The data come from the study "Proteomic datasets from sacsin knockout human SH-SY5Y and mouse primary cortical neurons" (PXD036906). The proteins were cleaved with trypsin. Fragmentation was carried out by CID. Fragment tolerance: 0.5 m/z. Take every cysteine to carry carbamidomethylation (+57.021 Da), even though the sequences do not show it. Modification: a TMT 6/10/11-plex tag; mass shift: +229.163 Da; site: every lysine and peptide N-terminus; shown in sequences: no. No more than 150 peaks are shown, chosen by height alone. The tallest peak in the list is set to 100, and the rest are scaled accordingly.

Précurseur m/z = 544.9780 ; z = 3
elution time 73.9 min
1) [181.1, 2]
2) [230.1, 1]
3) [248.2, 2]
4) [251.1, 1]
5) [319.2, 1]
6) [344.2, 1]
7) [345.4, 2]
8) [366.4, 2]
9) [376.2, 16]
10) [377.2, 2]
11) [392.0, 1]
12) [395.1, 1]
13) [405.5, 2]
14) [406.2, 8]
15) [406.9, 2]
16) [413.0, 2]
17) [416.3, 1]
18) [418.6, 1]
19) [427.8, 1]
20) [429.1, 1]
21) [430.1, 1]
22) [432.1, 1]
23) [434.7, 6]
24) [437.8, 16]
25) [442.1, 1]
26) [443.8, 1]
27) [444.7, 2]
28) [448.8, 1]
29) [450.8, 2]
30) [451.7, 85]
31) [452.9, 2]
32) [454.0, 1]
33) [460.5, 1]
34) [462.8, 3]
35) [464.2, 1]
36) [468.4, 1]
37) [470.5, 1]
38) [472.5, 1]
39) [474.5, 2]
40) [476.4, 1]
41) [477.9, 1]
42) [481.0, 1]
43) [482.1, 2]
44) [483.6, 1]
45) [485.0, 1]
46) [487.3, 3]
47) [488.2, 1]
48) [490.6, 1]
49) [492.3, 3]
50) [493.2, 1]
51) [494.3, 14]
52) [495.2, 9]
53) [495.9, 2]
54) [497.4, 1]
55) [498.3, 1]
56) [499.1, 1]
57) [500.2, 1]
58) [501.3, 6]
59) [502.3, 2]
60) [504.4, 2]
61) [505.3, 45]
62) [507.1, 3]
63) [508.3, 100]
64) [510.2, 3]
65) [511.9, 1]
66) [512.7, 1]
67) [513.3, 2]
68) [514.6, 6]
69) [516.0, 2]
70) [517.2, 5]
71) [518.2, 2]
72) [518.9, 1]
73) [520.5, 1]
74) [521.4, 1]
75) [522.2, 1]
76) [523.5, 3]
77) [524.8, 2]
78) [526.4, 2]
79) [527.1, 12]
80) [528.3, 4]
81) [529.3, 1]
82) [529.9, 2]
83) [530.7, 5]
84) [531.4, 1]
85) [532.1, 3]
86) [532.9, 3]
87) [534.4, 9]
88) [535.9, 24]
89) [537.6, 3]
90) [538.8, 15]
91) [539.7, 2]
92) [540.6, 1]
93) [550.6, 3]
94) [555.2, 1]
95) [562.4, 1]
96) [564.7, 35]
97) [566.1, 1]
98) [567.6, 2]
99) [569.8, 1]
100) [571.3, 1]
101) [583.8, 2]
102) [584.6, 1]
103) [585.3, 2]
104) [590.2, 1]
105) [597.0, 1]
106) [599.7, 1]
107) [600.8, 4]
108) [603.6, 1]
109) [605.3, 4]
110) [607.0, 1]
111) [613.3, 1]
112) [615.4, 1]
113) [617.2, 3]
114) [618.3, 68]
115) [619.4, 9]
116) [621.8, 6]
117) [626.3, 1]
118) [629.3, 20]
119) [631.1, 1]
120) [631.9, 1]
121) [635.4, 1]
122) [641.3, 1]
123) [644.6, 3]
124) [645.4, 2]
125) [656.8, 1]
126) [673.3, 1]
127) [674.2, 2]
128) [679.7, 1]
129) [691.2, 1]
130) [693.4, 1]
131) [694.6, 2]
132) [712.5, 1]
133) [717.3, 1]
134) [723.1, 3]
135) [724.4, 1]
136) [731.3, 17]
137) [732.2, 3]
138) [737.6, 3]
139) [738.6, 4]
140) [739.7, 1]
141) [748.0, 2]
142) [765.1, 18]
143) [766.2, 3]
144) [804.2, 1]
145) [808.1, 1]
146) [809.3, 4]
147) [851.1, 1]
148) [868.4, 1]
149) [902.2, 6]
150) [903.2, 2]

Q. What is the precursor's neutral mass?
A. 1631.912 Da, where the mass equals 3 times (m/z − 1.00728).

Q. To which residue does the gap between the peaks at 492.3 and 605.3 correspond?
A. The gap comes to 113.0. The residue that fits is leucine or isoleucine (L/I), residue mass 113.1.

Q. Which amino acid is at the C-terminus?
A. Residue: lysine (K).

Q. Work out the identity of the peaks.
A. 376.2 y(1) | 505.3 y(2) | 618.3 y(3) | 731.3 y(4) | 366.4 y(4)^2+ | 434.7 y(5)^2+ | 514.6 y(6)^2+ | 492.3 b(2) | 605.3 b(3) | 765.1 b(4) | 902.2 b(5) | 451.7 b(5)^2+ | 508.3 b(6)^2+ | 564.7 b(7)^2+ | 629.3 b(8)^2+ | 538.8 precursor-H2O^3+ | 377.2 y(1) M+1 | 493.2 b(2) M+1 | 619.4 y(3) M+1 | 732.2 y(4) M+1 | 766.2 b(4) M+1 | 903.2 b(5) M+1

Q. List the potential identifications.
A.
1. DFICHLLEK	high, 99%

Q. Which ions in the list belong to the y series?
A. y1, y2, y3, y4, y5 and y6.

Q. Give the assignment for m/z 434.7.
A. The peak at m/z 434.7 belongs to y(5)^2+, i.e. the last 5 residues (HLLEK), charge 2+.

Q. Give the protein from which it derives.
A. Calcium/calmodulin-dependent protein kinase type 1G (Camk1g, Q91VB2), residues 252 to 260.

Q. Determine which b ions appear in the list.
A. b2, b3, b4, b5, b6, b7 and b8.